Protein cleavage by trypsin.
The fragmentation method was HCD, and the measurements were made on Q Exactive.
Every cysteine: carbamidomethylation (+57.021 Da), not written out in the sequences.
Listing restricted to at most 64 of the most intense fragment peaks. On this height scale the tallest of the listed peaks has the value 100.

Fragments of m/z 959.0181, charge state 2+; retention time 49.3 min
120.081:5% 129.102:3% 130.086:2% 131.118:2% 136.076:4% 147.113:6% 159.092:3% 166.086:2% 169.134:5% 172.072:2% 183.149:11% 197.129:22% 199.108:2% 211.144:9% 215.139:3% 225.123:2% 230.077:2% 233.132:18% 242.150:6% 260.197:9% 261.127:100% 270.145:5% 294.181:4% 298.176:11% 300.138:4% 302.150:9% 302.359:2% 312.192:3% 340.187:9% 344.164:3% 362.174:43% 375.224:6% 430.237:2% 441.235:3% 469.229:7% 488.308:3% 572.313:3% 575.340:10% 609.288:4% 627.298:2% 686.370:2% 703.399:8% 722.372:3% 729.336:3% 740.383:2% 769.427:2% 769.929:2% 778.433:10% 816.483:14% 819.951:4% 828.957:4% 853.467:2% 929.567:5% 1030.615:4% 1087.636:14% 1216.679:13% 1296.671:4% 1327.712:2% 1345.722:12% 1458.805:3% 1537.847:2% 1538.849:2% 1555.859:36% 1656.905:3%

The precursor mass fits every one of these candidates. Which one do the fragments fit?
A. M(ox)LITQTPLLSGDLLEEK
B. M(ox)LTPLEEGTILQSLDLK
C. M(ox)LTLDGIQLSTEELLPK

It is B, M(ox)LTPLEEGTILQSLDLK. b and y ions matched to peaks: 4 for A, 20 for B and 7 for C.

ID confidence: almost certain
Annotated peaks: 129.10: y1-H2O+, 130.09: y1-NH3+, 147.11: y1+, 183.15: internal PL-CO, 197.13: b2-CH4SO+, 199.11: internal TP, 211.14: internal PL, 215.14: internal LT, 233.13: a2+, 242.15: internal LQ, 260.20: y2+, 261.13: b2+, 294.18: internal LTP-H2O, 298.18: b3-CH4SO+, 312.19: internal LTP, 340.19: internal PLE, 344.16: b3-H2O+, 362.17: b3+, 375.22: y3+, 441.24: internal TPLE, 469.23: internal PLEE, 488.31: y4+, 572.31: b5+, 575.34: y5+, 627.30: internal PLEEGT, 686.37: y6-NH3+, 703.40: y6+, 769.43: y14-H2O++, 769.93: y14-H2O++ isotope, 778.43: y14++, 816.48: y7+, 819.95: y15-H2O++, 828.96: y15++, 929.57: y8+, 1030.62: y9+, 1087.64: y10+, 1216.68: y11+, 1327.71: y12-H2O+, 1345.72: y12+, 1458.81: y13+, 1537.85: y14-H2O+, 1538.85: y14-H2O+ isotope, 1555.86: y14+, 1656.91: y15+